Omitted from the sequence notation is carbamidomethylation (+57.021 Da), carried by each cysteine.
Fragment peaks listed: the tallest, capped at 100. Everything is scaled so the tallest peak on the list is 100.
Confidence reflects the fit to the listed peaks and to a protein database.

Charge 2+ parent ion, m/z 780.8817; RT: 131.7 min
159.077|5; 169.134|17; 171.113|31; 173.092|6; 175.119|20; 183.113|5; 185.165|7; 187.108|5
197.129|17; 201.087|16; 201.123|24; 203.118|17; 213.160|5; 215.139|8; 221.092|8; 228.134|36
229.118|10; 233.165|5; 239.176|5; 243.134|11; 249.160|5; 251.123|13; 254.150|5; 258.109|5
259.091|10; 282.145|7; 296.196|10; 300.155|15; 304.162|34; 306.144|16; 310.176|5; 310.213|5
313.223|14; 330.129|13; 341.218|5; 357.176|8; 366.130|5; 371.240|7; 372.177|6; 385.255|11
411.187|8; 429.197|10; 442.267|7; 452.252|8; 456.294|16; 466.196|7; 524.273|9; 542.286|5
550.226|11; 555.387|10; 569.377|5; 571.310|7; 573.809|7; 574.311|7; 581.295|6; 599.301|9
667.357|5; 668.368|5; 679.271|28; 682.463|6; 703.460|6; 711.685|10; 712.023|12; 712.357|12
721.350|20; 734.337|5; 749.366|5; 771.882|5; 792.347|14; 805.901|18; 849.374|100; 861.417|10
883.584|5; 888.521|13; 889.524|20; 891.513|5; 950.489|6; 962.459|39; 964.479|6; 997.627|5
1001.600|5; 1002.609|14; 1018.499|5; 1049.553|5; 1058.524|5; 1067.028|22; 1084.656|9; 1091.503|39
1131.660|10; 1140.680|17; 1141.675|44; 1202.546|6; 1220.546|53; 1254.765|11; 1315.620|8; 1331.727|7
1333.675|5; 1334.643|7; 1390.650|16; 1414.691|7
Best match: GIGLEELGIEMDER 99%
Modifications: none; Chemical formula: C65H109N17O25S; Calculated mass: 1559.7501 Da; Error: -0.8 ppm; Bonds covered: 11 of 13; Precursor neutral mass: 1559.749 Da; Order taken from the database: G1-I2, M11-D12
What each peak is:
b2	171.113
y1	175.119
b3	228.134
int GLE-H2O	282.145
int GLE	300.155
y2	304.162
a4	313.223
b4	341.218
int LEE	372.177
int GLEE	429.197
b5-H2O	452.252
y4	550.226
a6	571.310
b6-H2O	581.295
b6	599.301
y5	679.271
prec-H2O 2+	771.882
y6	792.347
y7	849.374
y8	962.459
y9	1091.503
y10	1220.546
y11-H2O	1315.620
y12	1390.650

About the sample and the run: Species sampled: Aquifex aeolicus. Cleavage enzyme: trypsin. Instrument: Q Exactive; fragmentation: HCD.